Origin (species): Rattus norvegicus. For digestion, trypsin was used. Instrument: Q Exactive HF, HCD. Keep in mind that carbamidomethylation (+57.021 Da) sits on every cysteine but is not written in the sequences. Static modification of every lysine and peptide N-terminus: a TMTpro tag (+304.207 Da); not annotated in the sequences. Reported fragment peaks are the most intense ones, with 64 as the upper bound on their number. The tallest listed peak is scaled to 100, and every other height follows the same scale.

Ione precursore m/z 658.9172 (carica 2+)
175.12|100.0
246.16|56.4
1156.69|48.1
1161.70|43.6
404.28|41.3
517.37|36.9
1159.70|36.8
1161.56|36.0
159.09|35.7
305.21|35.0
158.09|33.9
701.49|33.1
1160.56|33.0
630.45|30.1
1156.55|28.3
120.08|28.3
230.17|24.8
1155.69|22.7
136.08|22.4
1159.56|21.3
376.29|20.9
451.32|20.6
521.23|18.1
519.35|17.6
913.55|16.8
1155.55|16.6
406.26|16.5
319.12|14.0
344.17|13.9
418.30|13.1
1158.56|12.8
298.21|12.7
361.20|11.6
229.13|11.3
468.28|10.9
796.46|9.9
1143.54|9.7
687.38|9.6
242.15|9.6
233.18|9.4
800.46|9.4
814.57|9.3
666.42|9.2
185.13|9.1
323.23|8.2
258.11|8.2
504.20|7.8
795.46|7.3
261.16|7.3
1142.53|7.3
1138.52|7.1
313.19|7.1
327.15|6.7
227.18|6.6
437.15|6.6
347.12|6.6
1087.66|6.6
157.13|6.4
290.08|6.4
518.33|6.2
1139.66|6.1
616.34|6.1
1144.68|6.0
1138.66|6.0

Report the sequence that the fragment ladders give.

The precursor ion (m/z 658.9172, charge 2+) has a neutral mass of 1315.820 Da.

y ladder, starting at 19.018 for water plus a proton, read from the C-terminus:
y1 175.12: +156.10 = R
y2 246.16: +71.04 = A
y 616.34: +370.18 = a gap that this step does not resolve
y 687.38: +71.04 = A
y 800.46: +113.08 = L/I
y 913.55: +113.09 = L/I
How far from the last y ion to MH+? 403.28 = V with the terminal +304.21

From the N-terminus, the b series, with one proton (1.007) as its origin:
b1 404.28: +403.27 = V with the terminal +304.21
b2 517.37: +113.09 = L/I
b3 630.45: +113.08 = L/I
b4 701.49: +71.04 = A
b5 814.57: +113.08 = L/I

Between the cleavages of b 814.57 and y 246.16, by the precursor mass: 257.10 = possibly A + W, or E + Q

These singly charged ions give only part of the sequence: VLLAL[gap 257.10]AR. I and L are not distinguished.

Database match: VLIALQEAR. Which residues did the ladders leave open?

The gap of 257.10 is QE, calculated 257.101.
The peptide's calculated mass is 1315.815 Da.

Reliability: firm
Ion assignments: 175.12: y1; 246.16: y2; 404.28: b1; 517.37: b2; 305.21: tag ion; 158.09: y1-NH3; 701.49: b4; 630.45: b3; 376.29: a1; 913.55: y8; 298.21: internal LIA; 229.13: y2-NH3; 687.38: y6; 800.46: y7; 814.57: b5; 313.19: internal ALQ; 616.34: y5